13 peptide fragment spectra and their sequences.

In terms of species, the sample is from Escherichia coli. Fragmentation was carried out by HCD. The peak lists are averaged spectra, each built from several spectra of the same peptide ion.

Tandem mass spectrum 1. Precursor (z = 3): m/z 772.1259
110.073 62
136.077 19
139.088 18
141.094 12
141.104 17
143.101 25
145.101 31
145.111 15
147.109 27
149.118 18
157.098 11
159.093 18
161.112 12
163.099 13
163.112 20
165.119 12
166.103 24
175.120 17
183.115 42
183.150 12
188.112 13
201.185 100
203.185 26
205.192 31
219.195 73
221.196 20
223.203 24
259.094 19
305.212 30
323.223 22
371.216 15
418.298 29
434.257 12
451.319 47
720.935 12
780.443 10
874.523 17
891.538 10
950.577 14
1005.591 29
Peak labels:
- y1, 451.319
- y4, 780.443
- y7(2+), 720.935
- y10(2+), 891.538
- b1, 418.298
- b5, 874.523
- tag ion, 305.212
First choice: [iTRAQ8plex]-IDLLDK[iTRAQ8plex]VEAEEK[iTRAQ8plex]
Assignment confidence: fairly confident, 90%
Close rivals: nothing close
Elemental formula: C82[13C]21H176N23[15N]3O32
Protein: GTPase ObgE/CgtA (obgE, P42641)
Location: 285-296
Order not fixed by the main ion series: L3-D5, K6-E8, A9-E11

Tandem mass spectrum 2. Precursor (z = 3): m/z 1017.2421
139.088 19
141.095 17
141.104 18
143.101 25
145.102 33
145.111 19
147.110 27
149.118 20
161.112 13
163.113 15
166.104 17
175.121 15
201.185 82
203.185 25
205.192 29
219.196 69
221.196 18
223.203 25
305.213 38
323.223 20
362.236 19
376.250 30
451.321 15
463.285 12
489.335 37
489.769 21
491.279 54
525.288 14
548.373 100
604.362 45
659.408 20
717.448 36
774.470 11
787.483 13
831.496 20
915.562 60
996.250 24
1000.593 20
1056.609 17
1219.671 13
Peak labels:
- y1, 451.321
- y2, 548.373
- y6, 915.562
- y9(2+), 787.483
- b1, 362.236
- b2, 491.279
- b3, 604.362
- b4, 717.448
- b5, 774.470
- b6, 831.496
- b10, 1219.671
- y3-NH3, 659.408
- b9-CH4SO, 1056.609
- a2, 463.285
- tag ion, 305.213
First choice: [iTRAQ8plex]-GEILGGM[Oxidation]AAVEQPEK[iTRAQ8plex]PAAQPK[iTRAQ8plex]
Assignment confidence: confident, 99%
Close rivals: nothing close
Elemental formula: C113[13C]21H225N34[15N]3O40S
Protein: Small ribosomal subunit protein uS3 (rpsC, P0A7V3)
Location: 205-225
Order not fixed by the main ion series: M7-V10, E11-Q12, P13-K15, P16-Q19

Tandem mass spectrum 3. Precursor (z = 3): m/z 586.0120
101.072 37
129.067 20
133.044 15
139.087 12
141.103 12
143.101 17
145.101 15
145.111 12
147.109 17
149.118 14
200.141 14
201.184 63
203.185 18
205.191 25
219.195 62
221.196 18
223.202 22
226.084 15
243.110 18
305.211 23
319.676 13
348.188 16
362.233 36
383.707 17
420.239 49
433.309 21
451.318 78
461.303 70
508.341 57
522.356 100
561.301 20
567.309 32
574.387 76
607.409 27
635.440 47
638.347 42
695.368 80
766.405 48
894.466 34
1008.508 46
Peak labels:
- y1, 451.318
- y2, 522.356
- y3, 635.440
- b1, 420.239
- b2, 567.309
- b3, 638.347
- b4, 695.368
- b5, 766.405
- b6, 894.466
- b7, 1008.508
- y1-H2O, 433.309
- internal AG, 129.067
- internal QN, 243.110
- imm Q, 101.072
- tag ion, 305.211
First choice: [iTRAQ8plex]-DFAGAQNLLAK[iTRAQ8plex]
Assignment confidence: confident, 99%
Close rivals: nothing close
Elemental formula: C65[13C]14H130N20[15N]2O22
Protein: Penicillin-binding protein activator LpoA (lpoA, P45464)
Location: 114-124
Order not fixed by the main ion series: none

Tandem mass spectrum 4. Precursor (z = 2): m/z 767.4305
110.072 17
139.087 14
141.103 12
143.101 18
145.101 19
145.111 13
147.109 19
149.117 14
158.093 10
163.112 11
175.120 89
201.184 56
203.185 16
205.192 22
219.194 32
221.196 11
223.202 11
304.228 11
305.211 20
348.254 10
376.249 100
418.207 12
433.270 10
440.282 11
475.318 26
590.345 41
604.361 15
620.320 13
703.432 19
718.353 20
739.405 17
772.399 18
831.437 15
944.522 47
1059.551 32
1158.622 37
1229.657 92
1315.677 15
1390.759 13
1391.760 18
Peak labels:
- y1, 175.120
- y4, 418.207
- y7, 718.353
- y8, 831.437
- y9, 944.522
- y10, 1059.551
- y11, 1158.622
- b1, 376.249
- b2, 475.318
- b3, 590.345
- b4, 703.432
- y1-NH3, 158.093
- a1, 348.254
- tag ion, 305.211
First choice: [iTRAQ8plex]-AVDLISNVAGDR
Assignment confidence: confident, 99%
Close rivals: nothing close
Elemental formula: C58[13C]7H112N19[15N]O22
Protein: Peptidase B (pepB, P37095)
Location: 130-141
Order not fixed by the main ion series: S6-V8, A9-D11

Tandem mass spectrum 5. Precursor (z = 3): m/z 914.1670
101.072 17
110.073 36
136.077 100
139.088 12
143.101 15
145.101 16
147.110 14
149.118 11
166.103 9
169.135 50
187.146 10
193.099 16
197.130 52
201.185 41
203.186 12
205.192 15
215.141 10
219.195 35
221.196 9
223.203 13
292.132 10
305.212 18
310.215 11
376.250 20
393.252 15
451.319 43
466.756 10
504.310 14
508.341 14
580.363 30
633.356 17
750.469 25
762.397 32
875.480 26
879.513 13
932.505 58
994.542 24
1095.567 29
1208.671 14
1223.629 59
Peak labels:
- y1, 451.319
- y2, 580.363
- y4, 750.469
- y5, 879.513
- y6, 994.542
- y8, 1208.671
- b1, 376.250
- b2, 504.310
- b3, 633.356
- b4, 762.397
- b5, 875.480
- b6, 932.505
- b7, 1095.567
- b8, 1223.629
- internal PV-CO, 169.135
- internal IT-CO, 187.146
- internal PV, 197.130
- internal IT, 215.141
- internal YQ, 292.132
- internal PVI, 310.215
- imm Q, 101.072
- imm Y, 136.077
- tag ion, 305.212
First choice: [iTRAQ8plex]-AQEELGYQPVITLDEGIEK[iTRAQ8plex]
Assignment confidence: confident, 99%
Close rivals: nothing close
Elemental formula: C108[13C]14H198N28[15N]2O40
Protein: Uncharacterized protein YbjS (ybjS, P75821)
Location: 306-324
Order not fixed by the main ion series: P9-I11, T12-L13, G16-I17

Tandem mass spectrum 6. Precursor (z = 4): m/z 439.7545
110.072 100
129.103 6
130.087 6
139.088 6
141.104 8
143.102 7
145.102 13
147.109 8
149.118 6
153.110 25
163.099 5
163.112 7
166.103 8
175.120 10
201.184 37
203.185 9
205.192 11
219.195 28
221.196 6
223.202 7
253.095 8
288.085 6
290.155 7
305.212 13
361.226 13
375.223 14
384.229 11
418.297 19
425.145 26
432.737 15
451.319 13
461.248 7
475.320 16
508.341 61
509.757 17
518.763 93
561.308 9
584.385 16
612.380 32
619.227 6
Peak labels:
- y1, 451.319
- y2, 508.341
- b1, 418.297
- b2, 475.320
- b3, 612.380
- b4(2+), 375.223
- b5(2+), 432.737
- b6(2+), 461.248
- b7(2+), 518.763
- b7-H2O(2+), 509.757
- a3, 584.385
- internal HN[Deamidated], 253.095
- internal N[Deamidated]GD, 288.085
- internal HN[Deamidated]GD, 425.145
- imm H, 110.072
- tag ion, 305.212
First choice: [iTRAQ8plex]-IGHHN[Deamidated]GDIVGK[iTRAQ8plex]
Assignment confidence: confident, 99%
Close rivals: nothing close
Elemental formula: C63[13C]14H126N22[15N]2O22
Protein: Aspartate ammonia-lyase (aspA, P0AC38)
Location: 419-429
Order not fixed by the main ion series: I8-V9

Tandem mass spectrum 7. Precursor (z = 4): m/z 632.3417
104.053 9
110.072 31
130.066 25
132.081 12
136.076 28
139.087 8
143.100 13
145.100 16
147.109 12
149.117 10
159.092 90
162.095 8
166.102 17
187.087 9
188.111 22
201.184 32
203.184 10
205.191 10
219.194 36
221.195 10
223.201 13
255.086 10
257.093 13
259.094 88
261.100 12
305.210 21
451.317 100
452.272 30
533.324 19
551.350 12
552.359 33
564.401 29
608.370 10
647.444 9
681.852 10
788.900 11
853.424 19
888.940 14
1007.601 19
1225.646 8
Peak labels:
- y1, 451.317
- y2, 564.401
- b2, 551.350
- b3, 608.370
- b10, 1225.646
- b11(2+), 681.852
- b13(2+), 788.900
- b14(2+), 853.424
- b15(2+), 888.940
- imm H, 110.072
- imm W, 159.092
- tag ion, 305.210
First choice: [iTRAQ8plex]-FVGTATAGTDHVDEAWLK[iTRAQ8plex]
Assignment confidence: confident, 99%
Close rivals: nothing close
Elemental formula: C100[13C]14H176N28[15N]2O34
Protein: Erythronate-4-phosphate dehydrogenase (pdxB, P05459)
Location: 61-78
Order not fixed by the main ion series: F1-V2, T4-D10, V12-D13

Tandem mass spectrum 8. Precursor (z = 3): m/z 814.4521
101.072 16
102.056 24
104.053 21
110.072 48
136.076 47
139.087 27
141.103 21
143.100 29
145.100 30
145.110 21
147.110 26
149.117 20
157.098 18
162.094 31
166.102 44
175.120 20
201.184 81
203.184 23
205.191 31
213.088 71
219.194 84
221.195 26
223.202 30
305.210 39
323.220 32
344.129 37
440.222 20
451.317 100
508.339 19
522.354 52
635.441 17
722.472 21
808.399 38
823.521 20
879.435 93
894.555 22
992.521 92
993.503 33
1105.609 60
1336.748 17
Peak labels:
- y1, 451.317
- y2, 522.354
- y3, 635.441
- y4, 722.472
- y5, 823.521
- y6, 894.555
- y10, 1336.748
- b5, 808.399
- b6, 879.435
- b7, 992.521
- b8, 1105.609
- internal PN[Deamidated]M, 344.129
- imm E, 102.056
- imm M, 104.053
- tag ion, 305.210
First choice: [iTRAQ8plex]-GESTEALLPN[Deamidated]MVATSLAK[iTRAQ8plex]
Assignment confidence: confident, 99%
Close rivals: nothing close
Elemental formula: C92[13C]14H181N25[15N]2O35S
Protein: Glycine--tRNA ligase beta subunit (glyS, P00961)
Location: 124-141
Order not fixed by the main ion series: G1-E5, P9-V12

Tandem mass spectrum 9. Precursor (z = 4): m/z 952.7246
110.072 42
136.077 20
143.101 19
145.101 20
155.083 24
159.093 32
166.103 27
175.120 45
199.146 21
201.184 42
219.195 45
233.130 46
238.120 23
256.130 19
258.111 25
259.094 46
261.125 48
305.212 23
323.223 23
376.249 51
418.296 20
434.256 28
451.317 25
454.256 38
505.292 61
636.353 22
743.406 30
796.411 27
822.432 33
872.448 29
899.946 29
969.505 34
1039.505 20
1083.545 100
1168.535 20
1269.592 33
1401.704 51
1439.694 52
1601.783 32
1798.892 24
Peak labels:
- y1, 175.120
- y4, 454.256
- y7, 796.411
- y9, 1039.505
- y10, 1168.535
- y11, 1269.592
- y16, 1798.892
- y16(2+), 899.946
- b1, 434.256
- b3, 636.353
- b4, 822.432
- b5, 969.505
- b6, 1083.545
- internal PG, 155.083
- internal PY-CO, 233.130
- internal PGT-H2O, 238.120
- internal PGT, 256.130
- internal EQ, 258.111
- internal PY, 261.125
- imm H, 110.072
- imm Y, 136.077
- imm W, 159.093
- tag ion, 305.212
First choice: [iTRAQ8plex]-ETTWFNPGTTSLAEGLPYVGLTEQDVQDAHAR
Assignment confidence: fairly confident, 90%
Close rivals: nothing close
Elemental formula: C161[13C]7H255N44[15N]O56
Protein: D-serine dehydratase (dsdA, P00926)
Location: 24-55
Order not fixed by the main ion series: P7-L16, P17-L21, Q24-D25, V26-D28, A29-A31

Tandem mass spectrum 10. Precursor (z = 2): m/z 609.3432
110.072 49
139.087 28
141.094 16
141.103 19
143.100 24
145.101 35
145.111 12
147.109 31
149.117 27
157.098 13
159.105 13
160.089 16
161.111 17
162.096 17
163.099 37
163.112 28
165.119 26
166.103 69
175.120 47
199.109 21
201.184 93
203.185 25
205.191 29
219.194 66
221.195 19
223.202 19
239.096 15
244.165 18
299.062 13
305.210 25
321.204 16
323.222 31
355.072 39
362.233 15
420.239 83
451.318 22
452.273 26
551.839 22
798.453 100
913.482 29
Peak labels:
- y1, 175.120
- y8, 798.453
- b1, 420.239
- tag ion, 305.210
First choice: [iTRAQ8plex]-DPELAAAAR
Assignment confidence: fairly confident, 90%
Close rivals: nothing close
Elemental formula: C45[13C]7H88N15[15N]O17
Protein: Glutamate synthase [NADPH] large chain (gltB, P09831)
Location: 91-99
Order not fixed by the main ion series: P2-A8

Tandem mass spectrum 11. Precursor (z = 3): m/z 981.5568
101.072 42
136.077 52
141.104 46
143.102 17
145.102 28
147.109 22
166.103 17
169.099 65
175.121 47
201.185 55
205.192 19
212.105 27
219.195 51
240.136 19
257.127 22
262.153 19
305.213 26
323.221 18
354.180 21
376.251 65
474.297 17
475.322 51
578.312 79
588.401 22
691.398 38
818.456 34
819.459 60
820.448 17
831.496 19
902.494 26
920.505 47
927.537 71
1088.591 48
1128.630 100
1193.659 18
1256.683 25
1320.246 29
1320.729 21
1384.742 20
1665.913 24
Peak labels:
- y1, 175.121
- y2, 262.153
- y8, 927.537
- b1, 376.251
- b2, 475.322
- b3, 588.401
- b5, 831.496
- b8, 1193.659
- imm Q, 101.072
- imm Y, 136.077
- tag ion, 305.213
First choice: [iTRAQ8plex]-AVIENYAQYAGVK[iTRAQ8plex]PEQVLVSR
Assignment confidence: fairly confident, 90%
Close rivals: nothing close
Elemental formula: C119[13C]14H216N34[15N]2O38
Protein: Histidinol-phosphate aminotransferase (hisC, P06986)
Location: 62-82
Order not fixed by the main ion series: E4-N5, Y6-Q8, Y9-K13, P14-V19

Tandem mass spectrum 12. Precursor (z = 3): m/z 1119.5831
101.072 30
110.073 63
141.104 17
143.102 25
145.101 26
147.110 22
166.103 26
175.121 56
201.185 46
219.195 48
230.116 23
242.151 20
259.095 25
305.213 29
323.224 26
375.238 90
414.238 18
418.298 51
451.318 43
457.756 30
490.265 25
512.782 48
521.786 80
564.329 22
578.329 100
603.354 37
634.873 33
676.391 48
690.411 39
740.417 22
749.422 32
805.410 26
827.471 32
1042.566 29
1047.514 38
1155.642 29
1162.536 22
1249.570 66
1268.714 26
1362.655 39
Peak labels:
- y1, 175.121
- y3, 375.238
- y4, 490.265
- y5, 603.354
- y7, 805.410
- y9, 1047.514
- y10, 1162.536
- y11, 1249.570
- y12, 1362.655
- b1, 418.298
- b4, 690.411
- b5, 827.471
- b5(2+), 414.238
- b6(2+), 457.756
- b7, 1042.566
- b7(2+), 521.786
- b8, 1155.642
- b8(2+), 578.329
- b9(2+), 634.873
- b11(2+), 749.422
- b7-H2O(2+), 512.782
- b10-H2O(2+), 676.391
- b11-H2O(2+), 740.417
- internal TQ, 230.116
- internal QL, 242.151
- imm Q, 101.072
- imm H, 110.073
- tag ion, 305.213
First choice: [iTRAQ8plex]-ISNAHSQLLTQLQQQLSDNQSDIDSLR
Assignment confidence: confident, 99%
Close rivals: nothing close
Elemental formula: C133[13C]7H234N43[15N]O51
Protein: Cell division coordinator CpoB (cpoB, P45955)
Location: 48-74
Order not fixed by the main ion series: S2-A4, T10-Q11, L12-Q15, N19-Q20, S21-D22, S25-L26

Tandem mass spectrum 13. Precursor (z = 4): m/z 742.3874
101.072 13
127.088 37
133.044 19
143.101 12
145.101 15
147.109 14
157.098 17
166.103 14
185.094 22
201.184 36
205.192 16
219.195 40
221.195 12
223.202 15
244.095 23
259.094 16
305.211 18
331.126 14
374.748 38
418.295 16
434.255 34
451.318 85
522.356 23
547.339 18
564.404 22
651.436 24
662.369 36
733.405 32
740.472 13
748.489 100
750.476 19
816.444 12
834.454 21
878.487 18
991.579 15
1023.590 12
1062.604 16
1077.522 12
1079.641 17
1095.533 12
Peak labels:
- y1, 451.318
- y2, 564.404
- y3, 651.436
- y4, 748.489
- y4(2+), 374.748
- b1, 434.255
- b2, 547.339
- b3, 662.369
- b4, 733.405
- b5, 834.454
- b7, 1095.533
- b5-H2O, 816.444
- b7-H2O, 1077.522
- internal PS-CO, 157.098
- internal PS, 185.094
- internal N[Deamidated]Q, 244.095
- internal SN[Deamidated]Q, 331.126
- imm Q, 101.072
- imm C(cam), 133.044
- tag ion, 305.211
First choice: [iTRAQ8plex]-EIDATC[Carbamidomethyl]TFSN[Deamidated]QAFDSLIPSLK[iTRAQ8plex]
Assignment confidence: confident, 99%
Close rivals: nothing close
Elemental formula: C117[13C]14H208N30[15N]2O43S
Protein: Putative ABC transporter arginine-binding protein 2 (artI, P30859)
Location: 57-77
Order not fixed by the main ion series: C6-T7, F8-I17